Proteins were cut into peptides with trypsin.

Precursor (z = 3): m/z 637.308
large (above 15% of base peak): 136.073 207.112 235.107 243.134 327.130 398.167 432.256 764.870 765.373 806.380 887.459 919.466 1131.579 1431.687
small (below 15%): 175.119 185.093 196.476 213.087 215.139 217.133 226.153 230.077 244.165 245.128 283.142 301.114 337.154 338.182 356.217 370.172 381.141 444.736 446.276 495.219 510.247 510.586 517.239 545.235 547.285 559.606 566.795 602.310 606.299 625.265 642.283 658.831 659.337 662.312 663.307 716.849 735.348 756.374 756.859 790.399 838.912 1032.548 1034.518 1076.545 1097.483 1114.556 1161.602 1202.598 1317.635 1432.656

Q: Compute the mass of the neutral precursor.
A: 1908.902 Da, the result of (m/z minus 1.00728) times 3.

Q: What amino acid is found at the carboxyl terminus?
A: R, that is, arginine.

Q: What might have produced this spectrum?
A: AYFPDNAPFPKDDSGLR
Conf.: 99%

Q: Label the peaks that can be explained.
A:
136.073: immonium Y
175.119: y1
185.093: int. PD-CO
207.112: a2
213.087: int. PD
217.133: int. FP-CO
226.153: int. PK
230.077: int. DN
235.107: b2
245.128: int. FP
283.142: int. NAP
301.114: int. DNA
327.130: int. PDN
398.167: int. PDNA
432.256: y4
495.219: int. PDNAP
510.247: y14^3+
547.285: y5
642.283: int. PDNAPF
658.831: y12^2+
662.312: y6
764.870: y14^2+
790.399: y7
887.459: y8
1034.518: y9
1114.556: y10-NH3
1131.579: y10
1202.598: y11
1431.687: y13
Looks chimeric with: IELLAEC[+57.0215]GTLR [z=2] - b2 243.134, b3 356.217, y5 606.299, y6 735.348, y7 806.380, y8 919.466, y9 1032.548